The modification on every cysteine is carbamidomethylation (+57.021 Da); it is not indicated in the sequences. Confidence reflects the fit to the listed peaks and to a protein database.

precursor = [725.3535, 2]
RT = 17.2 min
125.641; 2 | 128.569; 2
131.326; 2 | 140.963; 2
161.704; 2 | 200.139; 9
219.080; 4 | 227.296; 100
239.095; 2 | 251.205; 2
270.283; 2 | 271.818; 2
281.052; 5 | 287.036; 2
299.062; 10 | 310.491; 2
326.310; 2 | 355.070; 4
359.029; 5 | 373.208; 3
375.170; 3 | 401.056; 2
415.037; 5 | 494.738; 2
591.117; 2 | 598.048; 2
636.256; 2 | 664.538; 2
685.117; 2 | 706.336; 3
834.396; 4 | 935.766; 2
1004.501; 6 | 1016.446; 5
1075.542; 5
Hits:
1) NIM(+15.99)AGLQQTNSEK, probability 90%
Molecular formula: C58H100N18O23S; Calculated mass: 1448.6929 Da; Precursor mass error: -0.3 ppm; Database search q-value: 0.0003; Precursor neutral mass: 1448.692 Da; Residues the ladder does not order: N1-M3, G5-L6, Q8-K13
Identified fragments: 706.336 -> y6, 834.396 -> y7, 1004.501 -> y9, 1075.542 -> y10, 375.170 -> b3, 200.139 -> a2

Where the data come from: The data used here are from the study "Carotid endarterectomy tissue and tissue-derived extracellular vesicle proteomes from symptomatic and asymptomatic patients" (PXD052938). The sample was prepared from Homo sapiens. Protease used: trypsin. MS2 spectra: HCD, acquired on Orbitrap Exploris 480.